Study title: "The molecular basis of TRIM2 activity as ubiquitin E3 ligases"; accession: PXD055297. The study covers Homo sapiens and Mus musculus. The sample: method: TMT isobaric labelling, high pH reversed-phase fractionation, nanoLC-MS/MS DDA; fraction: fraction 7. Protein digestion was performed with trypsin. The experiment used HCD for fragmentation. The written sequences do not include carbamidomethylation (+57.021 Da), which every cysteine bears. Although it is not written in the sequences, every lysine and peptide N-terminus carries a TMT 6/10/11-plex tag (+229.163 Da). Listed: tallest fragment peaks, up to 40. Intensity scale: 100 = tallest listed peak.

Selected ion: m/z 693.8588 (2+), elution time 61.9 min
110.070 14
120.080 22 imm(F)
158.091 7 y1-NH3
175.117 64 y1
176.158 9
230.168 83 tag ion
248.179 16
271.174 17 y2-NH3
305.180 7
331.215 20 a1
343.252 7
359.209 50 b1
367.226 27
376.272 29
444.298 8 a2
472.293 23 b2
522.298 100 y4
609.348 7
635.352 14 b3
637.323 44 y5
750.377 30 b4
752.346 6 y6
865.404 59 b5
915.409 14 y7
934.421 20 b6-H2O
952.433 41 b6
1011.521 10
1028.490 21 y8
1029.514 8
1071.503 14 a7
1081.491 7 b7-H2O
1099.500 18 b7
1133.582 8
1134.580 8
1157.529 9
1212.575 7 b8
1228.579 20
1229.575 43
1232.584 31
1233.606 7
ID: EIYDDSFIR (0.99)
Theoretical neutral mass: 1385.7030 Da
Precursor mass error: +0.0 ppm
Cleavages seen: 8 of 8
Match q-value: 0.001